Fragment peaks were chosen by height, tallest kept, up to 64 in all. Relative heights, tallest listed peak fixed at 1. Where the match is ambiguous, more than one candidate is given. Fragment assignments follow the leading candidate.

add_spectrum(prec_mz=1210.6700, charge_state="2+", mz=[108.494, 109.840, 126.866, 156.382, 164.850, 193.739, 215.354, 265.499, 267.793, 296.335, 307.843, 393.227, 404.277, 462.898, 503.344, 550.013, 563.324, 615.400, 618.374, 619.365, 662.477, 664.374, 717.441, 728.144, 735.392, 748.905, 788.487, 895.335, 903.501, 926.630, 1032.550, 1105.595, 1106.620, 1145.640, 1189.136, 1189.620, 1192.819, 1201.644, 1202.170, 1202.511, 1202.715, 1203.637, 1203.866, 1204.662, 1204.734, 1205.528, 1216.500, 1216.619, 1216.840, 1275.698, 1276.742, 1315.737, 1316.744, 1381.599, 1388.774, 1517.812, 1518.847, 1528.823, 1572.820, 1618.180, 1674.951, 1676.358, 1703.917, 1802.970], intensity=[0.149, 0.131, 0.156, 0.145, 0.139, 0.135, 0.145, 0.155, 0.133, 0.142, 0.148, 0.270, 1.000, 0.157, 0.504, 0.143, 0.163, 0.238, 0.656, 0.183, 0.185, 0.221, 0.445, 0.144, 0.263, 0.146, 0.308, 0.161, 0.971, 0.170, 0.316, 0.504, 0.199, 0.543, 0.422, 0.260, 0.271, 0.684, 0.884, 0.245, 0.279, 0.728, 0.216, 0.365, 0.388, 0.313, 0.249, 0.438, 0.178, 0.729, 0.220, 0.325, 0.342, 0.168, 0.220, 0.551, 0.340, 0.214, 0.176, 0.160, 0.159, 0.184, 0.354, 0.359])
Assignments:
y3: 393.23
b1: 404.28
b2: 503.34
y5: 563.32
b3: 618.37
y6: 664.37
b4: 717.44
b5: 788.49
b6: 903.50
b7: 1032.55
y10: 1105.60
b8: 1145.64
precursor-H2O++: 1201.64
precursor-NH3++: 1202.17
y11: 1204.66
y12: 1275.70
b10: 1315.74
b10 M+1: 1316.74
y13: 1388.77
y14: 1517.81
b12: 1572.82
y16: 1703.92
y17: 1802.97
First choice: (itraq8)-VVDVADEIAVQELATAVFAR, 0.99
Explained intensity: 55%
Backbone bonds with an ion: 14 of 19
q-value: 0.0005
Protein match: Uncharacterized protein (PTTT1_LOCUS54637, A0A8J9X900)
Species: Phaeodactylum tricornutum
Residues the ladder does not order: Q11-E12, L13-A14, A16-V17, F18-R20

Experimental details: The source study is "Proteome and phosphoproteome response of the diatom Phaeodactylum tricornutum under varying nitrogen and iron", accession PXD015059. This one is from Phaeodactylum tricornutum. Sample details: material: cells. Proteolysis: trypsin. Data were collected on LTQ Orbitrap Velos.